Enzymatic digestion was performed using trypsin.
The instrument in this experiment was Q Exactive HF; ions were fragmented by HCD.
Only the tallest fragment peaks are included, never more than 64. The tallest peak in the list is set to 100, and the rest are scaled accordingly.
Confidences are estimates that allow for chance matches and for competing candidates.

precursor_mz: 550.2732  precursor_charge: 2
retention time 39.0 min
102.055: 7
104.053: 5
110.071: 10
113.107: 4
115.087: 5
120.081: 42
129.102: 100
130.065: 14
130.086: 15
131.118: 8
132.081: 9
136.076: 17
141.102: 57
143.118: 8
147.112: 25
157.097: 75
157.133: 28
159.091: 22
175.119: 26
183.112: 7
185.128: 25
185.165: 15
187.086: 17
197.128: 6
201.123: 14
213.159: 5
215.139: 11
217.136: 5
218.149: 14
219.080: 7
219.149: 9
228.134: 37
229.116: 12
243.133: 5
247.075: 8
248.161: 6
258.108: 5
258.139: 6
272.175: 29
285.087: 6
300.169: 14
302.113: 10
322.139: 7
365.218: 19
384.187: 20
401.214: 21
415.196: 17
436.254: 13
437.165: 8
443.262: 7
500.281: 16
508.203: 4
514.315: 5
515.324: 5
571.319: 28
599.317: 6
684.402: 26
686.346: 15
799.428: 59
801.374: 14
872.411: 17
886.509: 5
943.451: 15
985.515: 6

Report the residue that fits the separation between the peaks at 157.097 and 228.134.
For a gap of 71.037, the match is alanine (A), with residue mass 71.037.

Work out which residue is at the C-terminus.
K, that is, lysine.

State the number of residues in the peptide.
Number of residues: 10.

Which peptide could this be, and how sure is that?
[Carbamyl]-LAADSYAFAK
Reliability: fairly high, 90%
Alternatives: -

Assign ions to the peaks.
129.102 [a1], 157.097 [b1], 120.081 [imm. F], 228.134 [b2], 147.112 [y1], 365.218 [y3], 872.411 [y8], 136.076 [imm. Y], 130.086 [y1-NH3], 943.451 [y9], 686.346 [y6], 801.374 [y7], 201.123 [y2-NH3], 218.149 [y2], 436.254 [y4], 437.165 [internal ADSY], 322.139 [internal SYA], 599.317 [y5], 258.108 [internal AAD]